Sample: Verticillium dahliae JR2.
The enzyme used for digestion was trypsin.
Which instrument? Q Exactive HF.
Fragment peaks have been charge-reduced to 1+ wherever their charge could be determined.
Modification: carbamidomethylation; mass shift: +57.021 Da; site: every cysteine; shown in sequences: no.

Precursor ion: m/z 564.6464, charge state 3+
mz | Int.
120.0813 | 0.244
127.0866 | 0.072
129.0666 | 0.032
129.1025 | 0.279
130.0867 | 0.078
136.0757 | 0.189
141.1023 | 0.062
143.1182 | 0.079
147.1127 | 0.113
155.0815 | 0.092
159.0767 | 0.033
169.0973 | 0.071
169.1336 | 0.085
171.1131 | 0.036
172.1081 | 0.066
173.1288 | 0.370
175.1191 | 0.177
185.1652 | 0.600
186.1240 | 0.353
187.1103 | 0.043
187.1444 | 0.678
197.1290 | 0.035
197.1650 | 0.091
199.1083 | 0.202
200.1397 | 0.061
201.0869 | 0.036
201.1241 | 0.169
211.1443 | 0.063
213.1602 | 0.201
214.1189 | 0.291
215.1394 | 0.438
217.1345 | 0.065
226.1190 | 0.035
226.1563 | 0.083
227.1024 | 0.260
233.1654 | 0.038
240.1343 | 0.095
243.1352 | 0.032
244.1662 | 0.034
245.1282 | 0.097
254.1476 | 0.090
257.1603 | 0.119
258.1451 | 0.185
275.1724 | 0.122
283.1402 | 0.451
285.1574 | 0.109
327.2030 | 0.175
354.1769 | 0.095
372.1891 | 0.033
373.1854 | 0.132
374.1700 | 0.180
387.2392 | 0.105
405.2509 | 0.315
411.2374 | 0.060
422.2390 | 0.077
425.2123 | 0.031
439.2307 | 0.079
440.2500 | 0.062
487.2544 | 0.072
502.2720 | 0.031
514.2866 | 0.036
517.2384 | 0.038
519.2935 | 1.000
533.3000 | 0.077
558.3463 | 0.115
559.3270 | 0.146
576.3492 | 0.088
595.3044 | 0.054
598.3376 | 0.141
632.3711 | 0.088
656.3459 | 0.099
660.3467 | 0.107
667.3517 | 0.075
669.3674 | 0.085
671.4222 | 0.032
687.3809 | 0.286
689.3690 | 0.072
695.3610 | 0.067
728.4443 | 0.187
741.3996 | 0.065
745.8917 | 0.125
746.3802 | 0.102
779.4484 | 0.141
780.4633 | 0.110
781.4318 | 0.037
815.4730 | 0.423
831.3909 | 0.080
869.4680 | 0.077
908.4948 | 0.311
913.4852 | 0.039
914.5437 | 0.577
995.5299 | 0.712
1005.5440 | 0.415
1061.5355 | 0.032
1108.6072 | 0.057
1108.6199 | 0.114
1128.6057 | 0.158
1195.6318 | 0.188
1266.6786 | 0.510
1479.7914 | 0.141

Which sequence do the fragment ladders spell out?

Neutral mass 1690.917 Da (precursor m/z 564.6464, 3+).

y ions, from the C-terminus, starting at water plus a proton (19.018):
y1 147.1127: +128.0949 = K
y2 275.1724: +128.0597 = Q
y3 422.2390: +147.0666 = F
y4 519.2935: +97.0545 = P
y5 632.3711: +113.0776 = L/I
y6 779.4484: +147.0773 = F
y7 908.4948: +129.0464 = E
y8 1005.5440: +97.0492 = P
The whole peptide (MH+) lies 686.38 above the last y ion, matching residues left unassigned

Reading the b ions from the N-terminus, with a proton (1.007) as the start:
b(n) 405.2509: +404.2436 = residues left unassigned
b(n) 559.3270: +154.0761 = perhaps G + P (order unknown)
b(n) 687.3809: +128.0539 = Q
b(n) 913.4852: +226.1043 = perhaps E + P (order unknown)

Together the steps give (404.2436 Da)(154.0761 Da)QPEFLPFQK, with each open stretch written as its mass. L stands for leucine or isoleucine, which have the same mass.

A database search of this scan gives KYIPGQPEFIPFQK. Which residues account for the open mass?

KYI weighs 404.242, for the gap of 404.2436.
PG weighs 154.074, for the gap of 154.0761.
Its calculated mass is 1690.908 Da, and the precursor gives 1690.917.

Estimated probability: 90%
Ions assigned: [(519.2935, "y4"), (283.1402, "int. PGQ"), (1005.5440, "y8"), (405.2509, "b3"), (908.4948, "y7"), (687.3809, "b6"), (129.1025, "y1-H2O"), (120.0813, "imm F"), (136.0757, "imm Y"), (258.1451, "y2-NH3"), (374.1700, "int. PEF"), (559.3270, "b5"), (779.4484, "y6"), (373.1854, "int. PFQ"), (275.1724, "y2"), (257.1603, "y2-H2O"), (147.1127, "y1"), (387.2392, "b3-H2O"), (632.3711, "y5"), (669.3674, "b6-H2O"), (130.0867, "y1-NH3"), (422.2390, "y3"), (487.2544, "int. PEFI"), (913.4852, "b8"), (502.2720, "y4-NH3")]